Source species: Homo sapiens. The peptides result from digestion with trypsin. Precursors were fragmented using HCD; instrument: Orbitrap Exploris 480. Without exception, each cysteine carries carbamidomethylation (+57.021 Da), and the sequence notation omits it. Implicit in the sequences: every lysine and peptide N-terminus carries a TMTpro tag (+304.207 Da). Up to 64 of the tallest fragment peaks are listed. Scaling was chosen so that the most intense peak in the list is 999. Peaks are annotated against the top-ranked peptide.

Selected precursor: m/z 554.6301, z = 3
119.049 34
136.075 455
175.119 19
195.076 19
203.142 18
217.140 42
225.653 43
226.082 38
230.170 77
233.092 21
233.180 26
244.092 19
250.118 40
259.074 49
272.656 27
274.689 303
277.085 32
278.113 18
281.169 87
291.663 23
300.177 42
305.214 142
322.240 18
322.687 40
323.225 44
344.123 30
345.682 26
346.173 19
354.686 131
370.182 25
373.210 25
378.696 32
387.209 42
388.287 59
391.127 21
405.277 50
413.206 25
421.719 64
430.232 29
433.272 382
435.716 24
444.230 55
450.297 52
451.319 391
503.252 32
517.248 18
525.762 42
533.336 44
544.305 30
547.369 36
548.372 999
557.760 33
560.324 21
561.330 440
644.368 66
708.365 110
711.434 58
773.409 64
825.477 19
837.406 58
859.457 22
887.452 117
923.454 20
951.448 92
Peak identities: {"451.319": "y1", "548.372": "y2", "274.689": "y2++", "711.434": "y3", "825.477": "y4", "433.272": "b1", "561.330": "b2", "708.365": "b3", "837.406": "b4", "951.448": "b5", "544.305": "b2-NH3", "644.368": "b3-CH4SO", "773.409": "b4-CH4SO", "887.452": "b5-CH4SO", "405.277": "a1", "533.336": "a2", "923.454": "a5", "226.082": "internal EN-H2O", "244.092": "internal EN", "250.118": "internal NY-CO", "259.074": "internal M(ox)E-H2O", "277.085": "internal M(ox)E", "278.113": "internal NY", "391.127": "internal M(ox)EN", "136.075": "immonium Y", "305.214": "whole tag"}
Proposed peptide: QQM(ox)ENYPK (prob. 0.99)
Monoisotopic mass: 1660.8740 Da
Intensity explained: 74%
Bond coverage: 7 of 7
From protein: CD63 antigen (CD63, P08962)
Species: Homo sapiens
Order not fixed by the main ion series: none